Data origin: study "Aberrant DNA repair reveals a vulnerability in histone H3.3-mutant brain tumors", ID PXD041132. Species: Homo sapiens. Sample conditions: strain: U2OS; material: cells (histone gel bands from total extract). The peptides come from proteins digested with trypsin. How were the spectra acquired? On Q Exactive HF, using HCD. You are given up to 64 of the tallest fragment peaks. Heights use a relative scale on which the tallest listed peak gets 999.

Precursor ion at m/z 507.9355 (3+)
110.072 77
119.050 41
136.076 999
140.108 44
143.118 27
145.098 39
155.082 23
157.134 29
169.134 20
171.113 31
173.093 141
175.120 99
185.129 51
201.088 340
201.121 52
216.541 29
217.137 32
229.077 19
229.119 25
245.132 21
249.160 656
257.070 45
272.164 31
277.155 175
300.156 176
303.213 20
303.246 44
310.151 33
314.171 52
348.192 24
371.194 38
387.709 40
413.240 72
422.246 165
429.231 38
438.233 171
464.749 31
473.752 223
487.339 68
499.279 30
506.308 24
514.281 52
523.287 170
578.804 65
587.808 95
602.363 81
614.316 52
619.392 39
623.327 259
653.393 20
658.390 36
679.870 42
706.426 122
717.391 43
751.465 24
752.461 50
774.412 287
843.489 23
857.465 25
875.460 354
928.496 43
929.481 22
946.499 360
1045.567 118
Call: YLAEVATGDDK(+56.03)KR 0.80 or YLAEVATGDDKK(+56.03)R 0.10
Positional isomers that this scan does not fully resolve.
From protein: 14-3-3 protein sigma (SFN, P31947)
Species: Homo sapiens
Annotated peaks (best match): 136.076 -> imm Y; 249.160 -> a2; 946.499 -> y8; 875.460 -> y7; 201.088 -> internal AE; 774.412 -> y6; 623.327 -> y11++; 473.752 -> y8++; 300.156 -> internal DK(+56.03); 277.155 -> b2; 438.233 -> y7++; 523.287 -> y9++; 173.093 -> internal AT; 1045.567 -> y9; 175.120 -> y1; 587.808 -> y10++; 602.363 -> y4; 413.240 -> internal LAEV; 487.339 -> y3; 578.804 -> y10-H2O++; 514.281 -> y9-H2O++; 614.316 -> y11-H2O++; 314.171 -> internal LAE; 185.129 -> internal LA; 717.391 -> y5; 928.496 -> y8-H2O; 679.870 -> y12++; 387.709 -> y6++; 145.098 -> internal AT-CO; 371.194 -> internal AEVA; 429.231 -> y7-H2O++; 171.113 -> internal VA; 464.749 -> y8-H2O++; 272.164 -> internal VAT; 157.134 -> internal LA-CO; 143.118 -> internal VA-CO; 229.119 -> internal EV; 348.192 -> b3; 155.082 -> internal AT-H2O; 303.213 -> y2